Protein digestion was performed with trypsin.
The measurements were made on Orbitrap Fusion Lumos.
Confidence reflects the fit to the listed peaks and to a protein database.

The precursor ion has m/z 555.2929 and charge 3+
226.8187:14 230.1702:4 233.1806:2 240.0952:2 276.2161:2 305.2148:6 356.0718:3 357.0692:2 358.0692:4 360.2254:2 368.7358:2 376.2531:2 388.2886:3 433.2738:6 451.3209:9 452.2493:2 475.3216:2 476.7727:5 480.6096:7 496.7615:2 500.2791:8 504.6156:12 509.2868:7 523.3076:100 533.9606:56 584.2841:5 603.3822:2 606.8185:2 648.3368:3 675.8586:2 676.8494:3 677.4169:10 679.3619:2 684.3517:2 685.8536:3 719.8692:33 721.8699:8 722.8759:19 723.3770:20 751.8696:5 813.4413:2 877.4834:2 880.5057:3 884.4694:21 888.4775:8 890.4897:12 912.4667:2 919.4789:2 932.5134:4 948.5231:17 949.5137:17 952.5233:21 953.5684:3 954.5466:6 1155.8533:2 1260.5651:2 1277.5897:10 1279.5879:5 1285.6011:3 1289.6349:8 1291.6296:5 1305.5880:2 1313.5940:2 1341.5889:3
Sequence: [TMTpro]-M[Oxidation]MESEREK[TMTpro]
Probability correct: 90%
PTMs: a TMTpro tag on the N-terminus, oxidation on M1 and a TMTpro tag on K8 | Calculated mass: 1662.8566 Da | Precursor error: +0.1 ppm | Matched intensity: 16% | Backbone bonds with an ion: 4 of 7 | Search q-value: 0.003 | Order not shown by the fragments: M2-E3, S4-E5, R6-E7
Fragment annotation:
226.8187 14 none
230.1702 4 none
233.1806 2 none
240.0952 2 none
276.2161 2 none
305.2148 6 tag ion
356.0718 3 none
357.0692 2 none
358.0692 4 none
360.2254 2 y3-NH3^2
368.7358 2 y3^2
376.2531 2 none
388.2886 3 none
433.2738 6 none
451.3209 9 y1
452.2493 2 b1
475.3216 2 none
476.7727 5 y5^2
480.6096 7 none
496.7615 2 none
500.2791 8 none
504.6156 12 none
509.2868 7 none
523.3076 100 none
533.9606 56 precursor-CH4SO^3
584.2841 5 none
603.3822 2 none
606.8185 2 y7^2
648.3368 3 b3-CH4SO
675.8586 2 none
676.8494 3 none
677.4169 10 none
679.3619 2 none
684.3517 2 none
685.8536 3 none
719.8692 33 none
721.8699 8 none
722.8759 19 none
723.3770 20 none
751.8696 5 none
813.4413 2 none
877.4834 2 none
880.5057 3 none
884.4694 21 none
888.4775 8 none
890.4897 12 none
912.4667 2 none
919.4789 2 none
932.5134 4 none
948.5231 17 none
949.5137 17 none
952.5233 21 none
953.5684 3 none
954.5466 6 none
1155.8533 2 none
1260.5651 2 none
1277.5897 10 none
1279.5879 5 none
1285.6011 3 none
1289.6349 8 none
1291.6296 5 none
1305.5880 2 none
1313.5940 2 none
1341.5889 3 none